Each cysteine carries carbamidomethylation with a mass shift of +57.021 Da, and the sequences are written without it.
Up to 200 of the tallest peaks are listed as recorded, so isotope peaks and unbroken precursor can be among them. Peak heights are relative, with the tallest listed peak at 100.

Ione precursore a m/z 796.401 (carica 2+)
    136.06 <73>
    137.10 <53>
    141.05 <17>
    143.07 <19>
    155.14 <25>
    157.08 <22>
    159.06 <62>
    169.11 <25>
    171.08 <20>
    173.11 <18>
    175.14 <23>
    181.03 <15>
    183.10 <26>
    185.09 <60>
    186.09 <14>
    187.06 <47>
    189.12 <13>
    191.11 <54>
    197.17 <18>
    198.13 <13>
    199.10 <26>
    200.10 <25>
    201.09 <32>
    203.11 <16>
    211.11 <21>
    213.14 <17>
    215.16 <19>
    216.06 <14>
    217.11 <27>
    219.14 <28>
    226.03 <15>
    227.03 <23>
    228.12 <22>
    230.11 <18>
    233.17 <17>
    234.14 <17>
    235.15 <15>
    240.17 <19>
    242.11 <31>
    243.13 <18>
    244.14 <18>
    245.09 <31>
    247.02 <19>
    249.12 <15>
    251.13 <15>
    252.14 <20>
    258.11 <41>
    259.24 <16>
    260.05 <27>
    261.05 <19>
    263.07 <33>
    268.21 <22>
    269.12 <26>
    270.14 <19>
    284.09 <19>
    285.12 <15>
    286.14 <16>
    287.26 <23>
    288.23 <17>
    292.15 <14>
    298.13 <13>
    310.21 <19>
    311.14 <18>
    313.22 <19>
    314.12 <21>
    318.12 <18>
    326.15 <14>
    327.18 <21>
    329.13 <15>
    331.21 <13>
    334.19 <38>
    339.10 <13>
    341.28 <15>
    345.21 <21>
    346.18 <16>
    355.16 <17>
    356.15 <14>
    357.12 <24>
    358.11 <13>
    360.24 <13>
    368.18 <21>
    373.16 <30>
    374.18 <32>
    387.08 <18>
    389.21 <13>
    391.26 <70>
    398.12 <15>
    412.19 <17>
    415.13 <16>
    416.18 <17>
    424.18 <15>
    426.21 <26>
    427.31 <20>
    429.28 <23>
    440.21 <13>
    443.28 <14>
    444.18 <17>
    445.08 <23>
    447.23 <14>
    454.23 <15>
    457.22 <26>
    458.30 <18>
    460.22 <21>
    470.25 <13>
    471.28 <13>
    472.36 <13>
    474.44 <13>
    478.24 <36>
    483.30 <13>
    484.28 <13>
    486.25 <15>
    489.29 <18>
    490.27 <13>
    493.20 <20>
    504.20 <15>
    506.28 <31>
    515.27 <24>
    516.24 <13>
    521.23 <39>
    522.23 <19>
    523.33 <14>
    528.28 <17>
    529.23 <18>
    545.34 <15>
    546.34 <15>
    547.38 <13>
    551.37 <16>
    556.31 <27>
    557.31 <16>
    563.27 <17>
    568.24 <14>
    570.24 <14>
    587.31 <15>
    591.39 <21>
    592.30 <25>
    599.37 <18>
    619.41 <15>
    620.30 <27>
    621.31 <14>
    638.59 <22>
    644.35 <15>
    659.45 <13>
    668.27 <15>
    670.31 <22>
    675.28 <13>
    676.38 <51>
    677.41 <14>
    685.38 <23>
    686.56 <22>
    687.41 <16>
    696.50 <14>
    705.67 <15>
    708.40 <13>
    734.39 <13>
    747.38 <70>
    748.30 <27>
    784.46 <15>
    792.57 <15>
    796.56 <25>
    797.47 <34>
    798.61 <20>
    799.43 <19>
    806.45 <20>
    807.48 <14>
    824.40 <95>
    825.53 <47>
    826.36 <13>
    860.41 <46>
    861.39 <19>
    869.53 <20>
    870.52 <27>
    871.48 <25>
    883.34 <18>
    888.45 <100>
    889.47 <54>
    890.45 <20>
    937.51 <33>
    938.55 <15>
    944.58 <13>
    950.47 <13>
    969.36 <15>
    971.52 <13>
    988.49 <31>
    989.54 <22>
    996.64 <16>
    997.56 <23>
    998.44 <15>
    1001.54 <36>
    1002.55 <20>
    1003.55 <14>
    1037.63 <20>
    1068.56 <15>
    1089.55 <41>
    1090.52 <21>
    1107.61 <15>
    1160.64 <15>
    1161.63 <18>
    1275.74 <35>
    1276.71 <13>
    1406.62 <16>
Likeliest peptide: AFDSGIIPM[+15.9949]EFVNK[+8.0142]
Certainty: almost certain
Could also be: none
Molecular formula: C66[13C]6H110N14[15N]2O22S
Intensity explained: 13%
Bond coverage: 10 of 13
Protein: ATP-citrate synthase (ACLY, P53396)
Protein's organism: Homo sapiens
Measured neutral mass: 1590.787 Da
Residues whose order the peaks leave open: A1-F2, S4-G5, P8-M9
Peak labels: 155.14 y1, 191.11 a2, 201.09 b2-H2O, 219.14 b2, 269.12 y2, 334.19 b3, 368.18 y3, 460.22 b5-H2O, 478.24 b5, 515.27 y4, 563.27 a6, 591.39 b6, 644.35 y5, 888.45 y7, 889.47 y7 isotope, 1001.54 y8, 1002.55 y8 isotope

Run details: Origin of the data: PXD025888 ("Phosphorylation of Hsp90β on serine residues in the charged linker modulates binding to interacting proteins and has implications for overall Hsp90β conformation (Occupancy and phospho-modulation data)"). Biological source: Homo sapiens. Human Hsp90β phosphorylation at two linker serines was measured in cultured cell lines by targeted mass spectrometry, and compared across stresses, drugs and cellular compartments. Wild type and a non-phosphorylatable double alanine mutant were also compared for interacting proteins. Source instrument: Orbitrap Fusion. The fragment scans are low resolution (about ±0.5 m/z).